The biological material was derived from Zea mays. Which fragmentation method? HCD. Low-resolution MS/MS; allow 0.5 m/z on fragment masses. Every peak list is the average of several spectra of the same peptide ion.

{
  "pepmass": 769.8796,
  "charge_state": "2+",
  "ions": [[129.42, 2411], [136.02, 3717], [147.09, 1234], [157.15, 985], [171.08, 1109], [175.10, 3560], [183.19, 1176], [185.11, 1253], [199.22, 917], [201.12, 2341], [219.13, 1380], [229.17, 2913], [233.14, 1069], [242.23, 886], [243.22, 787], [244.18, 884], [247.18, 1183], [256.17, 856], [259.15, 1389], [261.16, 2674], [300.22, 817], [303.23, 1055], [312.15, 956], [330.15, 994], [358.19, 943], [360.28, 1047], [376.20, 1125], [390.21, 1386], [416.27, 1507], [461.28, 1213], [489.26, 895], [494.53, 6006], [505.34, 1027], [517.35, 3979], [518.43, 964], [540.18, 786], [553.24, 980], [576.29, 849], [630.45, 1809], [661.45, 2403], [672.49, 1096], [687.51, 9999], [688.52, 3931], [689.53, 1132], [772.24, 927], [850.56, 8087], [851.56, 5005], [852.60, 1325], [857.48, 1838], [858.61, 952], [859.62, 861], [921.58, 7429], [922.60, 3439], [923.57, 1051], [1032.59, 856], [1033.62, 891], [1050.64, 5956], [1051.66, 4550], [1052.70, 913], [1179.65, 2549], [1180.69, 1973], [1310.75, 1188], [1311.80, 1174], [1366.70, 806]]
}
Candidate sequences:
#1 LDMEEAYGLTLQR [99%]
Calculated monoisotopic mass: 1537.7446 Da | Matched intensity: 63% | Cleavages seen: 11 of 12 | Stretches of unproven order: L1-D2
Annotated peaks:
| m/z | ion |
|---|---|
| 136.02 | Imm-Y |
| 157.15 | y1-H2O |
| 175.10 | y1 |
| 201.12 | a2 |
| 229.17 | b2 |
| 303.23 | y2 |
| 360.28 | b3 |
| 416.27 | y3 |
| 461.28 | a4 or y8++ |
| 489.26 | b4 |
| 517.35 | y4 |
| 518.43 | y4 isotope |
| 630.45 | y5 |
| 687.51 | y6 |
| 688.52 | y6 isotope |
| 850.56 | y7 |
| 851.56 | y7 isotope |
| 921.58 | y8 |
| 922.60 | y8 isotope |
| 1032.59 | y9-H2O |
| 1033.62 | y9-NH3 |
| 1050.64 | y9 |
| 1051.66 | y9 isotope |
| 1179.65 | y10 |
| 1180.69 | y10 isotope |
| 1310.75 | y11 |
| 1311.80 | y11 isotope |